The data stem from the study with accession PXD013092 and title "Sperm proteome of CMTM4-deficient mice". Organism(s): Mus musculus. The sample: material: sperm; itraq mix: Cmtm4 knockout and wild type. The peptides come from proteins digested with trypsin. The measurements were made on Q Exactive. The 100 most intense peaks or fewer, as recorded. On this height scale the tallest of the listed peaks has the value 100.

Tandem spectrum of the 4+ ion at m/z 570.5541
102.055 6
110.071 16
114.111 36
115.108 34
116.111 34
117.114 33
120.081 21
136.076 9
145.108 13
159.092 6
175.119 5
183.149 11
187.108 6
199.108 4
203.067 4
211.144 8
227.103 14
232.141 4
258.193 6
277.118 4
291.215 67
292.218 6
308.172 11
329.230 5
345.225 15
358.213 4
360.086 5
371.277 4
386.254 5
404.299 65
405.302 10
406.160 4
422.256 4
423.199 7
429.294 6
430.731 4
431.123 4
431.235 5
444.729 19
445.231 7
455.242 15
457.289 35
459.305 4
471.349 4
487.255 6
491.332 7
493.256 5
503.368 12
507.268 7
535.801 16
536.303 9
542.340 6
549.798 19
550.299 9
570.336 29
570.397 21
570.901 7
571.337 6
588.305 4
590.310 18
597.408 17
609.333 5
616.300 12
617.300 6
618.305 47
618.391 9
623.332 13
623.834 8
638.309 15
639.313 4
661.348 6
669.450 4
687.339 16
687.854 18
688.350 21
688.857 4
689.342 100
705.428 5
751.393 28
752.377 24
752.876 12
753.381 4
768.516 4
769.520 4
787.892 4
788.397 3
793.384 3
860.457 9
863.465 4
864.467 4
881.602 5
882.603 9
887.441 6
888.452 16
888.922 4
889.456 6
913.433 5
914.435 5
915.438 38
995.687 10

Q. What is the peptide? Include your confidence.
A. (+144.10)-FSQMLHPIFEEASDVIK(+144.10)
Estimated confidence: very high

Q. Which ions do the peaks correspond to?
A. 291.215: y1, 404.299: y2, 503.368: y3, 618.391: y4, 705.428: y5, 507.268: b3, 638.309: b4, 751.393: b5, 888.452: b6, 444.729: b6 2+, 493.256: b7 2+, 549.798: b8 2+, 623.332: b9 2+, 687.854: b10 2+, 752.377: b11 2+, 787.892: b12 2+, 888.922: b14 2+, 860.457: a6, 358.213: internal PIF, 406.160: internal FEE, 487.255: internal PIFE, 616.300: internal PIFEE, 687.339: internal PIFEEA, 102.055: immonium E, 110.071: immonium H, 120.081: immonium F, 145.108: cleaved tag, 114.111: tag reporter, 115.108: tag reporter, 116.111: tag reporter, 117.114: tag reporter, 292.218: y1 isotope, 405.302: y2 isotope, 445.231: b6 2+ isotope, 550.299: b8 2+ isotope, 617.300: internal PIFEE isotope, 623.834: b9 2+ isotope, 639.313: b4 isotope, 688.350: b10 2+ isotope, 688.857: b10 2+ 2nd isotope, 752.876: b11 2+ isotope, 753.381: b11 2+ 2nd isotope, 788.397: b12 2+ isotope, 889.456: b6 isotope